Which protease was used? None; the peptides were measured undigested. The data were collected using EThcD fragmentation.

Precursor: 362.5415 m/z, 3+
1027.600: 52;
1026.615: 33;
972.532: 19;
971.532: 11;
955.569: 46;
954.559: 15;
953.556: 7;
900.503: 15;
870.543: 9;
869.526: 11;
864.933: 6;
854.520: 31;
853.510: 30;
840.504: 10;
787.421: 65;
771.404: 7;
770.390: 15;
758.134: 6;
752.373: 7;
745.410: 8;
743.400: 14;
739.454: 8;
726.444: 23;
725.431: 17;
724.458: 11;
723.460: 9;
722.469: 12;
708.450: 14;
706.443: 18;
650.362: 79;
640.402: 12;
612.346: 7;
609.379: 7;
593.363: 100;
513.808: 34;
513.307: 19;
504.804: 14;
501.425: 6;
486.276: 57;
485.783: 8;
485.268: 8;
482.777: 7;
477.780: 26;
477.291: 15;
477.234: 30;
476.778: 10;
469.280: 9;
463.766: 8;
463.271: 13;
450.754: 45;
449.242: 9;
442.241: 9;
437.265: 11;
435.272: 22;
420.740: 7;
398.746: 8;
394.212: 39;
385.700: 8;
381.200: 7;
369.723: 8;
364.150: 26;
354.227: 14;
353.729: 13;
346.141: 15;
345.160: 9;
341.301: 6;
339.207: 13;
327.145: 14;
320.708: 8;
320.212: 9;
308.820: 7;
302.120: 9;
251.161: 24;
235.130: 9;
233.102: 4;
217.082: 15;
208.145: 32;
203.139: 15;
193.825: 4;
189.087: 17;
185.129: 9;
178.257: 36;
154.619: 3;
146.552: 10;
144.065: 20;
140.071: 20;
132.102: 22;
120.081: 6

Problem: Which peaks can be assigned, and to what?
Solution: 132.102 is y1, 203.139 is y2, 609.379 is y5, 722.469 is y6, 869.526 is y7, 435.272 is y7++, 437.265 is z4, 593.363 is z5, 706.443 is z6, 353.729 is z6++, 853.510 is z7, 954.559 is z8, 477.780 is z8++, 217.082 is b2, 364.150 is b3, 477.234 is b4, 770.390 is b6, 385.700 is b6++, 442.241 is b7++, 650.362 is c5, 787.421 is c6, 394.212 is c6++, 900.503 is c7, 450.754 is c7++, 971.532 is c8, 486.276 is c8++, 185.129 is y2-H2O, 953.556 is y8-NH3, 477.291 is y8-NH3++, 854.520 is z7+H, 955.569 is z8+H, 346.141 is b3-H2O, 752.373 is b6-H2O, 233.102 is c2-H, 189.087 is a2, 120.081 is imm(F)

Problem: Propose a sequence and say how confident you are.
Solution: DTFIRHIAL
Match confidence: 99%

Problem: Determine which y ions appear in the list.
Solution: y1, y2, y5, y6 and y7.